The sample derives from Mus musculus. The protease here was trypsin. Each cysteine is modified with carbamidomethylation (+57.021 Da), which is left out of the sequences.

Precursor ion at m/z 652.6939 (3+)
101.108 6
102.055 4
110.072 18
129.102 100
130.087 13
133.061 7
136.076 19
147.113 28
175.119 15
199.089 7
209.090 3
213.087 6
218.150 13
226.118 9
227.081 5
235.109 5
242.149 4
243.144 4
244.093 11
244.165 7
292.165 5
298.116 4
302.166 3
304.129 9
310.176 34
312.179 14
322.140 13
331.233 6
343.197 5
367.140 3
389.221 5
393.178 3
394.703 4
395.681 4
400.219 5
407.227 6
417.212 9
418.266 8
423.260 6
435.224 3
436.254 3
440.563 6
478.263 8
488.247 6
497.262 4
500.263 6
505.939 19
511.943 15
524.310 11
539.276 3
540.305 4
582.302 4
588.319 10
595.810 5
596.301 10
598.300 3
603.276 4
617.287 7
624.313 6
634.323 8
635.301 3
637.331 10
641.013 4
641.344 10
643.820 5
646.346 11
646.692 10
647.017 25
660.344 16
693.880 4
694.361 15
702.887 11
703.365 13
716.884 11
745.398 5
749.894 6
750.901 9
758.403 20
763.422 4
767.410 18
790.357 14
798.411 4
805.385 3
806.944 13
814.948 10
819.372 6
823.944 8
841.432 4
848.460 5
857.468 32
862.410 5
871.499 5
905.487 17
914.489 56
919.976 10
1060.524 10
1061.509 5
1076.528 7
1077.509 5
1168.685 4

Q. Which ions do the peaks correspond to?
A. {"147.113": "y1 +K", "310.176": "y2 +Y", "423.260": "y3 +I", "524.310": "y4 +T", "871.499": "y7 +PHL", "436.254": "y7²⁺", "763.422": "y13²⁺", "806.944": "y14²⁺ +S", "857.468": "y15²⁺ +T", "914.489": "y16²⁺ +N", "243.144": "b2 +KN", "394.703": "b7²⁺", "660.344": "b12²⁺", "716.884": "b13²⁺ +L", "767.410": "b14²⁺ +T", "823.944": "b15²⁺ +I", "905.487": "b16²⁺ +Y", "129.102": "y1-H2O", "130.087": "y1-NH3", "292.165": "y2-H2O", "848.460": "y15-H2O²⁺", "226.118": "b2-NH3", "758.403": "b14-H2O²⁺", "814.948": "b15-H2O²⁺", "101.108": "a1", "646.692": "p-H2O³⁺", "647.017": "p-NH3³⁺", "110.072": "imm H", "136.076": "imm Y"}

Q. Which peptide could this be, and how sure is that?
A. KNTSSNRPLSPHLTIYK - 99%

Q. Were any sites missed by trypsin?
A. The number of missed sites is 1: after K1.

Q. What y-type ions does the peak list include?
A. y1, y2, y3, y4, y7, y13, y14, y15 and y16.

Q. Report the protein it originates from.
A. Succinate dehydrogenase cytochrome b560 subunit, mitochondrial (Sdhc, Q9CZB0), residues 44 to 60.

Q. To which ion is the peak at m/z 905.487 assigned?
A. Peak m/z 905.487 -> b16²⁺: the first 16 residues (KNTSSNRPLSPHLTIY), charge 2+.